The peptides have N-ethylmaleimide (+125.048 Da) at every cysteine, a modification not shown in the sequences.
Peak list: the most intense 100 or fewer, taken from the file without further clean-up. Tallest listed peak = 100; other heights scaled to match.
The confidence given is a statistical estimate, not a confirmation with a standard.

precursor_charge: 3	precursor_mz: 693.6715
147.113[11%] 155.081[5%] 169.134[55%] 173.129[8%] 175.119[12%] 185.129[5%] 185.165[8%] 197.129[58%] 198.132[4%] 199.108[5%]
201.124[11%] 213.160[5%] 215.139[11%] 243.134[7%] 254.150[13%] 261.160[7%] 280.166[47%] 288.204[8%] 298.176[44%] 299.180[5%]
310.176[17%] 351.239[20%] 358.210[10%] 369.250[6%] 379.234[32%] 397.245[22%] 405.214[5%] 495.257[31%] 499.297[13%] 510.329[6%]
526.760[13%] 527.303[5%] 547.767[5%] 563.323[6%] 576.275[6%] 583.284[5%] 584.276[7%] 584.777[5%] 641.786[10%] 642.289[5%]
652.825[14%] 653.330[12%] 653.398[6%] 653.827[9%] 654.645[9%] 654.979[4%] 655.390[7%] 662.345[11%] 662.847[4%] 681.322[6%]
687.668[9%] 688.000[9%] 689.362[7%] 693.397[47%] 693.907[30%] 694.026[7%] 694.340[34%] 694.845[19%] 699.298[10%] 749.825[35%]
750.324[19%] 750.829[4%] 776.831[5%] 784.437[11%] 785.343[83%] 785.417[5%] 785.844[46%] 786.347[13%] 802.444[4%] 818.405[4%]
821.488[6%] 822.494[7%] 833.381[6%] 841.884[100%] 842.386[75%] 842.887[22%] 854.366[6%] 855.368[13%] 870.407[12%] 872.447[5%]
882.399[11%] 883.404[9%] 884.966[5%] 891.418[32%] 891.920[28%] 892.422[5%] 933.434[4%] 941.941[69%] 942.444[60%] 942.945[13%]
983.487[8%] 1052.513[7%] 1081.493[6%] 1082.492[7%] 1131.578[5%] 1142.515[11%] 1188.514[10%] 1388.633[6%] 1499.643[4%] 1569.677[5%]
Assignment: [Delta:H(2)C(2)]-VATVIATDDDNRTADGQYK
How sure: probable, 85%
Theoretical neutral mass: 2077.9916 Da | Intensity explained: 67% | Observed mass: 2077.993 Da
Peak identities: 147.113 y1 +K; 310.176 y2 +Y; 495.257 y4 +GQ; 681.322 y6 +AD; 1052.513 y9 +NRT; 526.760 y9++; 584.276 y10++ +D; 641.786 y11++ +D; 699.298 y12++ +D; 749.825 y13++ +T; 1569.677 y14 +A; 785.343 y14++; 841.884 y15++ +I; 891.418 y16++ +V; 941.941 y17++ +T; 197.129 b2 +[Delta:H(2)C(2)]-VA; 298.176 b3 +T; 397.245 b4 +V; 510.329 b5 +I; 776.831 y14-NH3++; 280.166 b3-H2O; 379.234 b4-H2O; 169.134 a2; 369.250 a4; 687.668 precursor-H2O+++; 173.129 internal TV-CO; 185.129 internal IA; 185.165 internal VI-CO; 201.124 internal TV; 213.160 internal VI; 198.132 b2 isotope; 299.180 b3 isotope; 584.777 y10++ isotope; 642.289 y11++ isotope; 688.000 precursor-H2O+++ isotope; 750.324 y13++ isotope; 750.829 y13++ 2nd isotope; 785.844 y14++ isotope; 786.347 y14++ 2nd isotope; 842.386 y15++ isotope; 842.887 y15++ 2nd isotope; 891.920 y16++ isotope; 892.422 y16++ 2nd isotope; 942.444 y17++ isotope; 942.945 y17++ 2nd isotope

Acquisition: Organism: Drosophila melanogaster. Recorded for this sample: strain: S2R+; material: cells; genotype: control knockdown (lacZ dsRNA). Digestion protease: trypsin. Setup: Q Exactive Plus, HCD.